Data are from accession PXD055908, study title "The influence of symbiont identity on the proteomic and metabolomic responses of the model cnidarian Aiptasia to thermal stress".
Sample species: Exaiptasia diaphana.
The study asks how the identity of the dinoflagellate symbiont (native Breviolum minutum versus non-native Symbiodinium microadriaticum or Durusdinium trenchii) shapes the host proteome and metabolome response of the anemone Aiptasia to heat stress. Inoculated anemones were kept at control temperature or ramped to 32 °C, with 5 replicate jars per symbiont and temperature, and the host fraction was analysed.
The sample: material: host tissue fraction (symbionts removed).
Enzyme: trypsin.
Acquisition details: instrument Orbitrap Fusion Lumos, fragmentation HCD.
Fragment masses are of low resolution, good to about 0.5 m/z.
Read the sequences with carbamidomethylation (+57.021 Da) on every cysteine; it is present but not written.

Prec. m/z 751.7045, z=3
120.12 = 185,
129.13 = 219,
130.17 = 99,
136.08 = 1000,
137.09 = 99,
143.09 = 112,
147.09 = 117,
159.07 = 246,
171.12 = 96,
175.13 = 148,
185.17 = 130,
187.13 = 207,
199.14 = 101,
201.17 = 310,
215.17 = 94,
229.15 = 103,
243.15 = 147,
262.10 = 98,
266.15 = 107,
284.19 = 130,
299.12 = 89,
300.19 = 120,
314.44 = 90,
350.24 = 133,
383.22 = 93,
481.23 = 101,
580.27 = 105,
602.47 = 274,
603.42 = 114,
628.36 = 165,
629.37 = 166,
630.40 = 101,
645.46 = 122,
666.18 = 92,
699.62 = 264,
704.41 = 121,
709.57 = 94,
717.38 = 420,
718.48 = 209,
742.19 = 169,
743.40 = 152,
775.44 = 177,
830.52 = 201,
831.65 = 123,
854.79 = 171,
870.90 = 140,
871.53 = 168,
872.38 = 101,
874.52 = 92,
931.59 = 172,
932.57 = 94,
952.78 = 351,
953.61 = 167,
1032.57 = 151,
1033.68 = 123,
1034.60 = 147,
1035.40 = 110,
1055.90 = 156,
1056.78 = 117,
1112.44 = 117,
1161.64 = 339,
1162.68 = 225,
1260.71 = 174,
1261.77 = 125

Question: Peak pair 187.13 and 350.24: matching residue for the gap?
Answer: Delta = 163.11; match: tyrosine (Y) (residue mass 163.06).

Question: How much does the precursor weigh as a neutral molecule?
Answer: Mass (neutral) 2252.092 Da, computed as (m/z − 1.00728) × 3.

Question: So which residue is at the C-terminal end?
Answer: R = arginine.

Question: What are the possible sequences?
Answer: {"DAYYTLEHVETTLDSLQVR": "99%"}

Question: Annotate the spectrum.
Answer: imm Y 136.08, y6 717.38, y16 2+ 952.78, y10 1161.64, y5 or b10-H2O 2+ 602.47, y12 2+ 699.62, a2 159.07, y10 13C 1162.68, y6 13C 718.48, b2 187.13, y7 830.52, y11 1260.71, y8 931.59, y9 1032.57, y1 175.13, y15 2+ 870.90, b3 350.24, y11 13C 1261.77, y7 13C 831.65, y9 13C 1033.68, y8 13C 932.57

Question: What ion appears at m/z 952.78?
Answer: The ion observed at m/z 952.78 is y16 2+. It represents the last 16 residues (YTLEHVETTLDSLQVR), charge 2+.